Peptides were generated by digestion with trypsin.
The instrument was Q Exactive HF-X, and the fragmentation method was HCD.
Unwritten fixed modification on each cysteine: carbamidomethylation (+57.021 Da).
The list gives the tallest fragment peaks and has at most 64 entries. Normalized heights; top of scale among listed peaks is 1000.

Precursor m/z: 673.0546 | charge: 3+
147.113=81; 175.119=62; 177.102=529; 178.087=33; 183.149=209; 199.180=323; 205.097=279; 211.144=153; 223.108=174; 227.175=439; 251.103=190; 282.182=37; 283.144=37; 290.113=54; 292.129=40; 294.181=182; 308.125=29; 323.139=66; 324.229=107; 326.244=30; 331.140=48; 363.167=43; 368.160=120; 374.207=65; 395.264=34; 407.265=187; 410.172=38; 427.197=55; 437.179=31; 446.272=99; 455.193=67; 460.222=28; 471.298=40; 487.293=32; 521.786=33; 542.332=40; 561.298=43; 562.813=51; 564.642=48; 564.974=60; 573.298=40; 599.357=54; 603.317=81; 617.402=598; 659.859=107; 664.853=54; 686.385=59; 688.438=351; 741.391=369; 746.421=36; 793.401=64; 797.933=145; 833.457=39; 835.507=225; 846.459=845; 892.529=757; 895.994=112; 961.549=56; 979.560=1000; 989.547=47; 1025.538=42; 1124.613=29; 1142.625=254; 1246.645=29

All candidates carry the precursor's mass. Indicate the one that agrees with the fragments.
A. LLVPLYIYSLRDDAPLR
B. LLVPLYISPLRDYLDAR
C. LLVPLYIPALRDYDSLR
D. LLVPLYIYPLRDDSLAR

LLVPLYIYPLRDDSLAR (D). Compare the matched b and y ions: 10 for A, 9 for B, 9 for C and 12 for D.

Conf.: 99%
Fragment assignments: 175.119 = y1 | 199.180 = a2 | 227.175 = b2 | 326.244 = b3 | 374.207 = int(PLY) | 446.272 = y4 | 487.293 = int(PLYI) | 521.786 = y9 2+ | 561.298 = y5 | 564.642 = y14 3+ | 564.974 = y14 3+ 13C | 603.317 = y10 2+ | 659.859 = y11 2+ | 741.391 = y12 2+ | 797.933 = y13 2+ | 846.459 = y14 2+ | 895.994 = y15 2+ | 1025.538 = y9-NH3
Likely also present: GFYSGFAPILFK, 2+, precursor 673.86. Ions: 147.113 = y1 | 205.097 = b2 | 294.181 = y2 | 368.160 = b3 | 407.265 = y3 | 455.193 = b4 | 617.402 = y5 | 688.438 = y6 | 835.507 = y7 | 892.529 = y8 | 979.560 = y9 | 1142.625 = y10